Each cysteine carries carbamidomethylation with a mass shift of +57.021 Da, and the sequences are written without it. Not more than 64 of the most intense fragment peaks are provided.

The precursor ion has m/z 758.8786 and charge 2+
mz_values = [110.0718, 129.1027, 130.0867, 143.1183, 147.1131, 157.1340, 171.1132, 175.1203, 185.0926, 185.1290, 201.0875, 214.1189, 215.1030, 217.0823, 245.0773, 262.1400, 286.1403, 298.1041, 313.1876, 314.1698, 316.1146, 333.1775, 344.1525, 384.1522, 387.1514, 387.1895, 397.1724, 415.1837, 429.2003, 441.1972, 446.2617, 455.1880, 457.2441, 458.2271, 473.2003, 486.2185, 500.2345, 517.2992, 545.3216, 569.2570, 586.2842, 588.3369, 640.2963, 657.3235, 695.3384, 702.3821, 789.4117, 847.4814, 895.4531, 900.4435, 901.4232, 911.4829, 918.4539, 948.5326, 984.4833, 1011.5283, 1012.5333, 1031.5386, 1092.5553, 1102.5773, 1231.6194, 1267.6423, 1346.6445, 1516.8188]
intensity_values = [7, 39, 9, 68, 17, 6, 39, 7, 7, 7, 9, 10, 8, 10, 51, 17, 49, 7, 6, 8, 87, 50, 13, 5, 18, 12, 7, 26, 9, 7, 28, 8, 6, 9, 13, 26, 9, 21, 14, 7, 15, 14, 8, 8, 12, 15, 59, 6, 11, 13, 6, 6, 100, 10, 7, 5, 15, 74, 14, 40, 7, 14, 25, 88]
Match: AVDEAIESNAAIADK - 99%
Mods: none; Chemical formula: C63H105N17O26; Monoisotopic mass: 1515.7417 Da; Backbone bonds with an ion: 13 of 14; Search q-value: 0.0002; Taxon: Streptomyces rimosus; Observed mass: 1515.743 Da
Explained peaks:
m/z 129.1027: y1-H2O+
m/z 130.0867: y1-NH3+
m/z 143.1183: a2+
m/z 147.1131: y1+
m/z 157.1340: internal AI-CO
m/z 171.1132: b2+
m/z 185.1290: internal AI
m/z 201.0875: internal EA
m/z 215.1030: internal VD
m/z 217.0823: internal ES
m/z 245.0773: internal DE
m/z 262.1400: y2+
m/z 286.1403: b3+
m/z 298.1041: internal DEA-H2O
m/z 314.1698: internal EAI
m/z 316.1146: internal DEA
m/z 333.1775: y3+
m/z 387.1895: a4+
m/z 397.1724: b4-H2O+
m/z 415.1837: b4+
m/z 429.2003: internal DEAI
m/z 446.2617: y4+
m/z 458.2271: a5+
m/z 486.2185: b5+
m/z 517.2992: y5+
m/z 588.3369: y6+
m/z 702.3821: y7+
m/z 789.4117: y8+
m/z 900.4435: y9-H2O+
m/z 901.4232: y9-NH3+
m/z 918.4539: y9+
m/z 1031.5386: y10+
m/z 1102.5773: y11+
m/z 1231.6194: y12+
m/z 1346.6445: y13+

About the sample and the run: Sample from Streptomyces rimosus subsp. rimosus. Sample details: material: cells. Protease for the digest: trypsin. Spectra from Q Exactive HF. Multiply charged fragments may be listed at their singly charged m/z, since the data were charge-deconvoluted.